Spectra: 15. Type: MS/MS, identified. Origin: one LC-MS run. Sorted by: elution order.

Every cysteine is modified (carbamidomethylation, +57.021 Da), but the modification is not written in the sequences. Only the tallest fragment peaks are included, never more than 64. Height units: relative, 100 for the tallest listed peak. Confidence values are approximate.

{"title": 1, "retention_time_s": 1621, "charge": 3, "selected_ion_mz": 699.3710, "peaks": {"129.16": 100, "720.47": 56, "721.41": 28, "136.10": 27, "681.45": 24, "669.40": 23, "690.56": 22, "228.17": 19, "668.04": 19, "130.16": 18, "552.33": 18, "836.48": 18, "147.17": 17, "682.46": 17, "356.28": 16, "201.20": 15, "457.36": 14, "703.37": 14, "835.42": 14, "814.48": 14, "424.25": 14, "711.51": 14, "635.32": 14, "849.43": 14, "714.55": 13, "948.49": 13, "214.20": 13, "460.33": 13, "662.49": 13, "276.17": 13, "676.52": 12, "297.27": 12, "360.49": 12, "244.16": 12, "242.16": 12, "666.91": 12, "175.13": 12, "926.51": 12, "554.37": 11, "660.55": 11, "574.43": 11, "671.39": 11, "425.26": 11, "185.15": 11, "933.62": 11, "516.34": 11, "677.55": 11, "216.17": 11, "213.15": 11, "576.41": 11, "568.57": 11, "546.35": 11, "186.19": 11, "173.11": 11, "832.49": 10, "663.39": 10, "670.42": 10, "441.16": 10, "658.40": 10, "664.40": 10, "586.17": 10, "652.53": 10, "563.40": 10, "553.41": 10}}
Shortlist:
1) VKQITVYDESNVPAKYNK: high, 99%
Formula: C94H150N24O30 | Share of listed intensity explained: 40% | Protein's organism: Exaiptasia diaphana | Residues whose order the peaks leave open: V1-K2, I4-V6, D8-S10, N11-V12, P13-A14, Y16-N17
Ions assigned:
129.16  y1-H2O
720.47  y6
721.41  y6+i
136.10  imm. Y
669.40  b6
228.17  b2
552.33  y4
147.17  y1
356.28  b3
703.37  y6-NH3
814.48  y14^2 or b7-H2O
424.25  y3
714.55  y12^2
244.16  y2-NH3
933.62  y8
832.49  b7
670.42  b6+i

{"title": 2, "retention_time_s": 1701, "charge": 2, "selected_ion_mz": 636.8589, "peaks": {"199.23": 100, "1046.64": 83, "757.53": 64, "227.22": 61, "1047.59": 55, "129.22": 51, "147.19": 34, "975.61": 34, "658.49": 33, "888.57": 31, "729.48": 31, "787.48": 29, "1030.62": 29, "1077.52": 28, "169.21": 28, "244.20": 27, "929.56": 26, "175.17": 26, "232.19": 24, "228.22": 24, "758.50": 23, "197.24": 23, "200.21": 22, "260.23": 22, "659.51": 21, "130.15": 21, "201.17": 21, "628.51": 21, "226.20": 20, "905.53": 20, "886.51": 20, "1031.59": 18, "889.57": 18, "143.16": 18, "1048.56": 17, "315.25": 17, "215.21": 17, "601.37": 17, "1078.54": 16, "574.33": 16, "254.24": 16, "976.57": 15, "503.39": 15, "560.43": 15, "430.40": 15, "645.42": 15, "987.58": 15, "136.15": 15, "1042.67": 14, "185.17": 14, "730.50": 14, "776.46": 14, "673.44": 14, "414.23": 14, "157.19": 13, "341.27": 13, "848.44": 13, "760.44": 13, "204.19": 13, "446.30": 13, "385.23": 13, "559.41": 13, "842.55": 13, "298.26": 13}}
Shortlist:
1) LLASSQNEAVLK: high, 99%
Formula: C55H97N15O19 | Share of listed intensity explained: 39% | Protein's organism: Exaiptasia diaphana | Residues whose order the peaks leave open: S5-Q6, A9-V10
Ions assigned:
199.23  a2
1046.64  y10
227.22  b2
1047.59  y10+i
129.22  y1-H2O
147.19  y1
975.61  y9
888.57  y8
260.23  y2
886.51  a9
889.57  y8+i
976.57  y9+i
430.40  y4
673.44  y6
341.27  y3-H2O
385.23  b4
559.41  y5
298.26  b3

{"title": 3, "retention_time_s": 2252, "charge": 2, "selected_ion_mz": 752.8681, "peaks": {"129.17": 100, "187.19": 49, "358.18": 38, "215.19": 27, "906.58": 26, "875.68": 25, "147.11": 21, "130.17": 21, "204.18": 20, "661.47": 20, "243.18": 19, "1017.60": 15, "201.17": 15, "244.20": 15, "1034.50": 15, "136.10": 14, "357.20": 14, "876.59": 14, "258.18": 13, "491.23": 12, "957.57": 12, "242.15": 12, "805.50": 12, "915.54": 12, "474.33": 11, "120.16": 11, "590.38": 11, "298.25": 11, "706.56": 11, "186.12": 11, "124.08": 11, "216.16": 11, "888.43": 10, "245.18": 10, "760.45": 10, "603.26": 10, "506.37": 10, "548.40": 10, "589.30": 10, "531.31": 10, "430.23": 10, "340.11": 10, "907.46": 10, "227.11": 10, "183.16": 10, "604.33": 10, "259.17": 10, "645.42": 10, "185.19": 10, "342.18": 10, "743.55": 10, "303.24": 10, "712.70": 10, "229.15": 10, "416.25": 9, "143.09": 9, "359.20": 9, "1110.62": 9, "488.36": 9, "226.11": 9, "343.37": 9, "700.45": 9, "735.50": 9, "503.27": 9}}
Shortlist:
1) LEDLQTCNDLVGK: high, 99%
Formula: C62H105N17O24S | Share of listed intensity explained: 45% | Residues whose order the peaks leave open: L1-E2
Ions assigned:
129.17  y1-H2O
187.19  y2-NH3
358.18  b3
215.19  a2
906.58  y8
147.11  y1
204.18  y2
243.18  b2
1034.50  y9
805.50  y7
186.12  y2-H2O
888.43  y8-H2O
531.31  y5
340.11  b3-H2O
907.46  y8+i
645.42  y6
303.24  y3
416.25  y4
359.20  b3+i
700.45  b6

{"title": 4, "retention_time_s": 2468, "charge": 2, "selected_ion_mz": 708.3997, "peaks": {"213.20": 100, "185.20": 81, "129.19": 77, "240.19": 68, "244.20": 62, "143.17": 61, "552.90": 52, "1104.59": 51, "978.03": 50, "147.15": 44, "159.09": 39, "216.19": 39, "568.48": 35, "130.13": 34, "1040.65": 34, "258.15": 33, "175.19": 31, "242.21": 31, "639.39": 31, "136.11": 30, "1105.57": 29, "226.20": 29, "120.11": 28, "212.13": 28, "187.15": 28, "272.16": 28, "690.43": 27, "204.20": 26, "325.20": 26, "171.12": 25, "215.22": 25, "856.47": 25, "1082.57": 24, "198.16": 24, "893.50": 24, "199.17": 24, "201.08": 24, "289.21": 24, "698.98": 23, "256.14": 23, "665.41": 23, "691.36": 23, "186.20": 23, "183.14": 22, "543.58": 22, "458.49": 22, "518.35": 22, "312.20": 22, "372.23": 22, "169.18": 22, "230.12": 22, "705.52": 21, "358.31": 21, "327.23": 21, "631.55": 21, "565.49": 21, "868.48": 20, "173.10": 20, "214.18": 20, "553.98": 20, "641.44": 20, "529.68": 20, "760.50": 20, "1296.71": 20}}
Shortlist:
1) IVVPNSTAGM[Oxidation]IIGK: fairly high, 90%
Formula: C62H110N16O19S | Share of listed intensity explained: 29% | Protein's organism: Exaiptasia diaphana | Residues whose order the peaks leave open: I1-V2, P4-N5, S6-T7, A8-I12
Ions assigned:
213.20  b2
185.20  a2
129.19  y1-H2O
552.90  y11^2
1104.59  y11
147.15  y1
1105.57  y11+i
187.15  y2-NH3
204.20  y2
1082.57  b11-NH3
893.50  y9
312.20  b3
705.52  y7

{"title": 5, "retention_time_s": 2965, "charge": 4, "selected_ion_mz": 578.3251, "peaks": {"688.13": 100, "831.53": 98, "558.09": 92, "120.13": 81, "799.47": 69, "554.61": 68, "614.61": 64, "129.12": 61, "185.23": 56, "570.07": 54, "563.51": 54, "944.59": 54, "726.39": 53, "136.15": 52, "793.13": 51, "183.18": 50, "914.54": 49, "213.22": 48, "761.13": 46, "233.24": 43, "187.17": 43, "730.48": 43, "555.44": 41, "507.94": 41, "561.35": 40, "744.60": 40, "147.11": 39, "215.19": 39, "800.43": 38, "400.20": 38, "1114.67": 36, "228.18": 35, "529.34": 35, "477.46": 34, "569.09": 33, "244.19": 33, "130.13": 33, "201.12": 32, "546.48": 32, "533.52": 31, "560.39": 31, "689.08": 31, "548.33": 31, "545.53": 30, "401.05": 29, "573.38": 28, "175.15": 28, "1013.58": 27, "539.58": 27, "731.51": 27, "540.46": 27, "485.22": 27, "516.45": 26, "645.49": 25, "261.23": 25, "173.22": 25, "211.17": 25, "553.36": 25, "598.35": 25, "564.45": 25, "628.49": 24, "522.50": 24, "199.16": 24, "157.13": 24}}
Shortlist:
1) VKQELQPLFITVDPVRDNAK: high, 99%
Formula: C104H172N28O31 | Share of listed intensity explained: 35% | Protein's organism: Exaiptasia diaphana | Residues whose order the peaks leave open: V1-K2, Q3-E4, P14-A19
Ions assigned:
688.13  y12^2
558.09  y10^2
120.13  imm. F
799.47  y7
614.61  y11^2
129.12  y1-H2O
726.39  b6
793.13  y14^2
914.54  y8
744.60  y13^2
147.11  y1
800.43  y7+i
1114.67  y10
228.18  b2
1013.58  y9
485.22  b4
211.17  b2-NH3
598.35  b5

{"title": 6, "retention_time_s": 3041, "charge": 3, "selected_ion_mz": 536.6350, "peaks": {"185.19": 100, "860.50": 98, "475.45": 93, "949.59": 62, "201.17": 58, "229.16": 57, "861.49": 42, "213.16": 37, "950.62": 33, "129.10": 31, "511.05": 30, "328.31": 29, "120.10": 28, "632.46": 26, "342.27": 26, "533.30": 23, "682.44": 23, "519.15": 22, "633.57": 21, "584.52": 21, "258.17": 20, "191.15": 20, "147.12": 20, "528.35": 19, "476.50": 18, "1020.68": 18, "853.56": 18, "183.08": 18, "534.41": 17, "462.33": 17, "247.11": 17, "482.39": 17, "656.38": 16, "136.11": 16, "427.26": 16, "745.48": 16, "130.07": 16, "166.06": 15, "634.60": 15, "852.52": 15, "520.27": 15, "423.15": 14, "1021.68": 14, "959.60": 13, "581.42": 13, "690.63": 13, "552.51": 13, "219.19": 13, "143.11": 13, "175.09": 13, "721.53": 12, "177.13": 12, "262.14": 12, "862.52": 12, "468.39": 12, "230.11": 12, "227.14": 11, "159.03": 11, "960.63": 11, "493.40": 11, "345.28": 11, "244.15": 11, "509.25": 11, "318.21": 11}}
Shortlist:
1) DLLVM[Oxidation]APGLTVHAVR: high, 99%
Formula: C71H122N20O20S | Share of listed intensity explained: 37% | Protein's organism: Exaiptasia diaphana | Residues whose order the peaks leave open: D1-L2, G8-L9, A13-V14
Ions assigned:
475.45  y9^2
949.59  y9
201.17  a2
229.16  b2
950.62  y9+i
511.05  y10^2
632.46  b12^2
342.27  b3
682.44  y6
584.52  y11^2
1020.68  y10
482.39  y4
852.52  y8
423.15  y12^3 or b4-H2O
1021.68  y10+i
581.42  y5
690.63  y13^2
175.09  y1
345.28  y3

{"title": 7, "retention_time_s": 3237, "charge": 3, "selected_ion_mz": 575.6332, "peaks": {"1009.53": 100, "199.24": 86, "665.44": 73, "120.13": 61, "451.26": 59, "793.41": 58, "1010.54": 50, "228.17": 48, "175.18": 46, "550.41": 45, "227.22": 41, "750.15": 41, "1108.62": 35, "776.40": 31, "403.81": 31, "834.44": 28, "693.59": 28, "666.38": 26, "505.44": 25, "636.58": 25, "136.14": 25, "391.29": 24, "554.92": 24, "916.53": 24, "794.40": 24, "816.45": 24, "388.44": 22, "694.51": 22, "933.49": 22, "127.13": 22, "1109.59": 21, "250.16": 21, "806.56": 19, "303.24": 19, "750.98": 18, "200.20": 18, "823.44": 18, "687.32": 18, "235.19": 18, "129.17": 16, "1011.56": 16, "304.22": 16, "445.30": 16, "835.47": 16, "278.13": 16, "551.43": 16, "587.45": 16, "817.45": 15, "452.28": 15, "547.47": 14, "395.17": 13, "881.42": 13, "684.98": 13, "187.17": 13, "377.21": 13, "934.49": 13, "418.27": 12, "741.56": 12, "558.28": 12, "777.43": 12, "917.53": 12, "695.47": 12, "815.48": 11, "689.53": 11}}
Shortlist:
1) LLLNYVGEEFEDRK: high, 99%
Formula: C78H121N19O25 | Share of listed intensity explained: 39% | Protein's organism: Exaiptasia diaphana | Residues whose order the peaks leave open: G7-E8, E9-F10, R13-K14
Ions assigned:
1009.53  y8
199.24  a2
120.13  imm. F
1010.54  y8+i
227.22  b2
750.15  y12^2
1108.62  y9
693.59  y11^2
505.44  y8^2
636.58  y10^2
136.14  imm. Y
554.92  y9^2
1109.59  y9+i
806.56  y13^2
303.24  y2
823.44  y6
129.17  y1-H2O
547.47  y4
418.27  y3

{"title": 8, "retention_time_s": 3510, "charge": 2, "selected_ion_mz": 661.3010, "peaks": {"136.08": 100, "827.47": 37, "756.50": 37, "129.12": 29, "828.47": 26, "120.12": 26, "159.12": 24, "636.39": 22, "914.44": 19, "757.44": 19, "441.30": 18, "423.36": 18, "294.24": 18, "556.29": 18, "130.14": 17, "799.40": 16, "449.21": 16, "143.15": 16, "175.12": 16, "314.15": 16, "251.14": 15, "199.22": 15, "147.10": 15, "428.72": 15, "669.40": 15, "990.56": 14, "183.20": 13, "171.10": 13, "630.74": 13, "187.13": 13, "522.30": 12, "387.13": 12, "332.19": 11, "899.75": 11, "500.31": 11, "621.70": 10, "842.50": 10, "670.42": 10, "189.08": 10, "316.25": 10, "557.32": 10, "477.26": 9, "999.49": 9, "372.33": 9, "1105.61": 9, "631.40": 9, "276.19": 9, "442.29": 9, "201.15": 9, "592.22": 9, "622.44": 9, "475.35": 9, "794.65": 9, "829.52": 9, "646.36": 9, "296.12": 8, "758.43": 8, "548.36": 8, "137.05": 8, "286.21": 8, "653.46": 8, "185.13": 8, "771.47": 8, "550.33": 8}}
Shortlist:
1) ESDYASIDFFK: high, 99%
Formula: C61H84N12O21 | Share of listed intensity explained: 44% | Residues whose order the peaks leave open: E1-S2
Ions assigned:
136.08  imm. Y
827.47  y7
756.50  y6
129.12  y1-H2O
120.12  imm. F
757.44  y6+i
441.30  y3
423.36  y3-H2O
294.24  y2
556.29  y4
314.15  b3-H2O
147.10  y1
669.40  y5
990.56  y8
332.19  b3
189.08  a2
477.26  b4-H2O
1105.61  y9
276.19  y2-H2O

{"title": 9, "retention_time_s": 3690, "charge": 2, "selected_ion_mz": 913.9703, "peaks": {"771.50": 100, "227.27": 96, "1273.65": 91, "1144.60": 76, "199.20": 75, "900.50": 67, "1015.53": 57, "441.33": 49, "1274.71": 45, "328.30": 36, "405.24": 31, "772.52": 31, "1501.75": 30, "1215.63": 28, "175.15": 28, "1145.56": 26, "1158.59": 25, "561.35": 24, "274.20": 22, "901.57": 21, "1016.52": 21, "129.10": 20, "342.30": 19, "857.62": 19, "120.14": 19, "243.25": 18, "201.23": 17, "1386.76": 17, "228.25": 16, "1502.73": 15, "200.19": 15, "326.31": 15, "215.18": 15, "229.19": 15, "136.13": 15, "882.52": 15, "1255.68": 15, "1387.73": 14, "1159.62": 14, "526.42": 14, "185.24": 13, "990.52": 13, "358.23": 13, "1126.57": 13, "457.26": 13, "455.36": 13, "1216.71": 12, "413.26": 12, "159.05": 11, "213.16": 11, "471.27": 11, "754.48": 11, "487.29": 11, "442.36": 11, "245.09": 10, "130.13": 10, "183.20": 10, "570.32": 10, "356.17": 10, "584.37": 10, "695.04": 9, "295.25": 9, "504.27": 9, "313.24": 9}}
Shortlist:
1) LLVDIEEDEPLGVTER: high, 99%
Formula: C79H131N19O30 | Share of listed intensity explained: 68% | Protein's organism: Exaiptasia diaphana | Residues whose order the peaks leave open: P10-L11, T14-E15
Ions assigned:
771.50  y7
227.27  b2
1273.65  y11
1144.60  y10
199.20  a2
900.50  y8
1015.53  y9
441.33  b4
1274.71  y11+i
405.24  y3
772.52  y7+i
1501.75  y13
175.15  y1
1145.56  y10+i
561.35  y5
901.57  y8+i
1016.52  y9+i
857.62  y15^2
1386.76  y12
1502.73  y13+i
326.31  b3
882.52  y8-H2O
1255.68  y11-H2O
1387.73  y12+i
526.42  a5
1126.57  y10-H2O
413.26  a4
754.48  y7-NH3
487.29  y4-NH3
442.36  b4+i
504.27  y4

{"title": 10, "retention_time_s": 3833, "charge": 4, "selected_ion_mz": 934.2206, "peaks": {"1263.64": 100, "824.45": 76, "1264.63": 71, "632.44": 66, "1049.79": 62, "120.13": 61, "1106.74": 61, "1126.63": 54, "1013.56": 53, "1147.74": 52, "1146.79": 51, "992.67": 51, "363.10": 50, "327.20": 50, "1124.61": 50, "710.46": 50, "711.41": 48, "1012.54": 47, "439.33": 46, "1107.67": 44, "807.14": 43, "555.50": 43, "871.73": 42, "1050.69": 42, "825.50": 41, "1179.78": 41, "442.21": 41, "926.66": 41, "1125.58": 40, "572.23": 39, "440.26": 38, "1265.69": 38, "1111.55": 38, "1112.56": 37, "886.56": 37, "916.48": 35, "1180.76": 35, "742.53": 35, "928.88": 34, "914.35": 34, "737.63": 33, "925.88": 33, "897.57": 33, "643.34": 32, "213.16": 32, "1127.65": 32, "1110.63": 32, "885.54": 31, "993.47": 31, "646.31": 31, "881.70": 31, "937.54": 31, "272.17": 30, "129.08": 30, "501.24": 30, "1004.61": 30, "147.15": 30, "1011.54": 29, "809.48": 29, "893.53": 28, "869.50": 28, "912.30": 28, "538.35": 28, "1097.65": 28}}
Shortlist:
1) NKRPLNAVGCPYLEENQNLFLPNDISSNFEIK: fairly high, 90%
Formula: C165H257N45O52S | Share of listed intensity explained: 31% | Protein's organism: Exaiptasia diaphana | Residues whose order the peaks leave open: N1-V8, G9-C10, P11-L13, L19-F20, P22-D24, S26-I31
Ions assigned:
1263.64  y11
824.45  y7
1264.63  y11+i
1049.79  b18^2
120.13  imm. F
992.67  b17^2
807.14  b14^2
871.73  b15^2
825.50  y7+i
1179.78  b20^2
742.53  b13^2
928.88  b16^2
1110.63  b10
937.54  y8
129.08  y1-H2O
147.15  y1
893.53  b8

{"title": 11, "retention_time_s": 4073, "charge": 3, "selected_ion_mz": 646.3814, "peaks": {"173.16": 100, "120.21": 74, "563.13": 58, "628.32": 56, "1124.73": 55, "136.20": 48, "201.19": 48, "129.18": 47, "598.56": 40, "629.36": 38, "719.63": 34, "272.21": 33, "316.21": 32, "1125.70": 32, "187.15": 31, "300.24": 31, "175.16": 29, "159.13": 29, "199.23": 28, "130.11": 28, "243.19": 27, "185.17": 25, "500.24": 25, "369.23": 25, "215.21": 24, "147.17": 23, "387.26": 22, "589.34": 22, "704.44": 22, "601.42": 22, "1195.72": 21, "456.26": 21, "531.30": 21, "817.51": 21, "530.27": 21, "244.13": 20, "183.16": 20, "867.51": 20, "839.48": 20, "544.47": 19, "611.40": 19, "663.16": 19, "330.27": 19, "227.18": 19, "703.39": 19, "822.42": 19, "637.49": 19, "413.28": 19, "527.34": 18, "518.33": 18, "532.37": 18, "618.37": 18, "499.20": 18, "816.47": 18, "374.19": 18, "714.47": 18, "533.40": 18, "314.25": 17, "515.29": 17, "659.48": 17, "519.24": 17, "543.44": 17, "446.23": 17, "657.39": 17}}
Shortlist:
1) SLDALLEAPIEQLAVVKK: high, 99%
Formula: C88H153N21O27 | Share of listed intensity explained: 40% | Protein's organism: Exaiptasia diaphana | Residues whose order the peaks leave open: S1-L2, P9-Q12, A14-V15, V16-K17
Ions assigned:
173.16  a2
563.13  y10^2
1124.73  y10
201.19  b2
129.18  y1-H2O
598.56  y11^2
719.63  y13^2
316.21  b3
1125.70  y10+i
500.24  b5
369.23  b4-H2O
147.17  y1
387.26  b4
1195.72  y11
183.16  b2-H2O
544.47  y5
663.16  y12^2
527.34  y5-NH3
374.19  y3
714.47  a7
657.39  y6

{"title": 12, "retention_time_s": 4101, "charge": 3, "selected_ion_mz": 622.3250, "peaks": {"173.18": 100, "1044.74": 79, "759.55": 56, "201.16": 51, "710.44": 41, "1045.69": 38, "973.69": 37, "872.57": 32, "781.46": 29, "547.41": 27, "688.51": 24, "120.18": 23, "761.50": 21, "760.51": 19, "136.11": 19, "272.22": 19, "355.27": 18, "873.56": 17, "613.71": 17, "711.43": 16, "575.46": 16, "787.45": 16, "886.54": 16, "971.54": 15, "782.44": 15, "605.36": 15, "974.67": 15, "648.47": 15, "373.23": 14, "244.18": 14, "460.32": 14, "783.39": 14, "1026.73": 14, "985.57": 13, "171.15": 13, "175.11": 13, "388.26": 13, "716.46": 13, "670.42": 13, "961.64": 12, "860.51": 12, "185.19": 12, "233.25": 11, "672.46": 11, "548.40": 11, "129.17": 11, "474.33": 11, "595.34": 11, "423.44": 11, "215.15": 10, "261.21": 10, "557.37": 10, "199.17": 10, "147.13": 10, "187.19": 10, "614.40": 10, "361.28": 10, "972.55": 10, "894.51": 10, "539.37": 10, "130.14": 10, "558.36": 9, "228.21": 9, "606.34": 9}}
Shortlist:
1) VAGVLDDTAEIAYSVVSR: high, 99%
Formula: C81H133N21O29 | Share of listed intensity explained: 23% | Protein's organism: Exaiptasia diaphana | Residues whose order the peaks leave open: V1-A2, V4-D7, T8-E10, V16-S17
Ions assigned:
710.44  y6
781.46  y7
547.41  y5
136.11  imm. Y
711.43  y6+i
971.54  b10
782.44  y7+i
244.18  y2-H2O
460.32  y4
171.15  b2
175.11  y1
670.42  b7
548.40  y5+i
361.28  y3
972.55  b10+i
894.51  y8
228.21  b3

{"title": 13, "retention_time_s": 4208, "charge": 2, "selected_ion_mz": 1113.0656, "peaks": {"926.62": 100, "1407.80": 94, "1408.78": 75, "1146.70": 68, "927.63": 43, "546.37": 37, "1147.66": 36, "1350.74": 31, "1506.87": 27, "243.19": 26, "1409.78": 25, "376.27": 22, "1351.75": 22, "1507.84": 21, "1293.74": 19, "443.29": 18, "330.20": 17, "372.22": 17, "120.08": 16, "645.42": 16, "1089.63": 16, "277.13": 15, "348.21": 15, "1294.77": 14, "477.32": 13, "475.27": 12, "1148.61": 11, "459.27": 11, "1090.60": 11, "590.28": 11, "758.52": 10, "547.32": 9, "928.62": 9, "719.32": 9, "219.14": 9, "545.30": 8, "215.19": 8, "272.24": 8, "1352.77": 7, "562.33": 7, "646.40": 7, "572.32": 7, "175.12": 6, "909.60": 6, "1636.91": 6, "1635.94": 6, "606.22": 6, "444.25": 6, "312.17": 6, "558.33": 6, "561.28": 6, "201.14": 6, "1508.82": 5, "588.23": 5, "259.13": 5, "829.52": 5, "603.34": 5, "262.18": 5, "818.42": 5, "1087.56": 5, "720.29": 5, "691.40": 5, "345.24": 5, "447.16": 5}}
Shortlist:
1) LEEAFEVGGFGYPALVAVNSR: high, 99%
Formula: C102H153N25O31 | Share of listed intensity explained: 81% | Protein's organism: Exaiptasia diaphana | Residues whose order the peaks leave open: L1-E2
Ions assigned:
926.62  y9
1407.80  y14
1408.78  y14+i
1146.70  y11
927.63  y9+i
546.37  y5
1147.66  y11+i
1350.74  y13
1506.87  y15
243.19  b2
376.27  y3
1351.75  y13+i
1507.84  y15+i
1293.74  y12
443.29  b4
372.22  b3
120.08  imm. F
645.42  y6
1089.63  y10
1294.77  y12+i
475.27  y4
1090.60  y10+i
590.28  b5
758.52  y7
547.32  y5+i
719.32  b6
545.30  y10^2
215.19  a2
562.33  a5
646.40  y6+i
572.32  b5-H2O
175.12  y1
909.60  y9-NH3
1636.91  y16+i
1635.94  y16
444.25  b4+i
829.52  y8
262.18  y2
818.42  b7
720.29  b6+i
691.40  a6

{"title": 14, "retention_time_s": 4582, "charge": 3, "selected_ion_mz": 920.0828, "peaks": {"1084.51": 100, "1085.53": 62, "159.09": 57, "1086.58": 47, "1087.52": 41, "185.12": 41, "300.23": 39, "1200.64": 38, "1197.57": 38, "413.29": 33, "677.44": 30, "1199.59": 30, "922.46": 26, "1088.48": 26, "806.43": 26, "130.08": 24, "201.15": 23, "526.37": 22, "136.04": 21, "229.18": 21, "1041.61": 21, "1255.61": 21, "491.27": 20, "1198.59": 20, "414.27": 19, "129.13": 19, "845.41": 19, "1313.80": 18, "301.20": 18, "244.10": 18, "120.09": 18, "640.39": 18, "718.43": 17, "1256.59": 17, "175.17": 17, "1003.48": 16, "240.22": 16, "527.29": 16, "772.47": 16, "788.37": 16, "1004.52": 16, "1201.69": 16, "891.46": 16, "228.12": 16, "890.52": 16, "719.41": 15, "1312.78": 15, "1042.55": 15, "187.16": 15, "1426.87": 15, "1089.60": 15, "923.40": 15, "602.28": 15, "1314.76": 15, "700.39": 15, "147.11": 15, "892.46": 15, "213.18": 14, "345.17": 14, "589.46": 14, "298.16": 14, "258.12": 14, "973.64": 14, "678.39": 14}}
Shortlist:
1) EKFEAILDDAENWLYDEGEEQSK: fairly high, 90%
Formula: C121H176N28O46 | Share of listed intensity explained: 38% | Protein's organism: Exaiptasia diaphana | Residues whose order the peaks leave open: E1-K2, F3-I6, L7-W13, Y15-D16, G18-E19, E20-S22
Ions assigned:
1084.51  y9
1085.53  y9+i
159.09  imm. W
1197.57  y10
677.44  y6
806.43  y7
136.04  imm. Y
1041.61  b17^2
491.27  y4
1198.59  y10+i
129.13  y1-H2O
120.09  imm. F
718.43  b6
240.22  b2-H2O
772.47  b13-H2O^2
788.37  y7-H2O
700.39  b6-H2O
147.11  y1
258.12  b2
678.39  y6+i

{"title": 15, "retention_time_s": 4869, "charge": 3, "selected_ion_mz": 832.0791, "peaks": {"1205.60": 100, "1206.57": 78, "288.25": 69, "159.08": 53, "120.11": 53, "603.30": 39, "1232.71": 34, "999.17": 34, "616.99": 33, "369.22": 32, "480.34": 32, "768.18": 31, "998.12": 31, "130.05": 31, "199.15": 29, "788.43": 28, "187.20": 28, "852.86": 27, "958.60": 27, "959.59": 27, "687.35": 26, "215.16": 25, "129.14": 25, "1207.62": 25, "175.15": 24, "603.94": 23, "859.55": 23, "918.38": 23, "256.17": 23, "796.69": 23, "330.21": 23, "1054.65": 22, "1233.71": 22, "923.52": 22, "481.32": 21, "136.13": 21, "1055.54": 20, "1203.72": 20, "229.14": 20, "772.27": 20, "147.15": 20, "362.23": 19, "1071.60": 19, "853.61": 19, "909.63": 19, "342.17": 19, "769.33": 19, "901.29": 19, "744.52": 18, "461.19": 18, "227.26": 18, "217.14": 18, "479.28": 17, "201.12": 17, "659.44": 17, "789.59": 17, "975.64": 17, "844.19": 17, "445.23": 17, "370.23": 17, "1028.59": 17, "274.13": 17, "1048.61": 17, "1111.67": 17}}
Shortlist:
1) WSLLDTLMSEIPGKDNYAGDLR: high, 99%
Formula: C110H172N28O36S | Share of listed intensity explained: 35% | Protein's organism: Exaiptasia diaphana | Residues whose order the peaks leave open: W1-S2, D5-M8, S9-I11, P12-K14, Y17-D20
Ions assigned:
1205.60  y11
1206.57  y11+i
288.25  y2
159.08  imm. W
603.30  y11^2
369.22  b3-H2O
768.18  y14^2
998.12  y18^2
175.15  y1
256.17  b2-H2O
1054.65  y19^2
923.52  y8
136.13  imm. Y
901.29  b16^2
844.19  b15^2
274.13  b2

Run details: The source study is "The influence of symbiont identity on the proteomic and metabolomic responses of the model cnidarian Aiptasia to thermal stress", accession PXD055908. The sample was prepared from Exaiptasia diaphana. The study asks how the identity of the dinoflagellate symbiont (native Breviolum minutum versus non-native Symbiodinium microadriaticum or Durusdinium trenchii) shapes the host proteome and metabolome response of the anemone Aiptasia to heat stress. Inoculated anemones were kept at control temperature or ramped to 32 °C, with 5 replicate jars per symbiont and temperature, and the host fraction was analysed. Sample details: material: host tissue fraction (symbionts removed). Enzyme: trypsin. Data were collected with HCD fragmentation on Orbitrap Fusion Lumos. Fragment masses are of low resolution, good to about 0.5 m/z.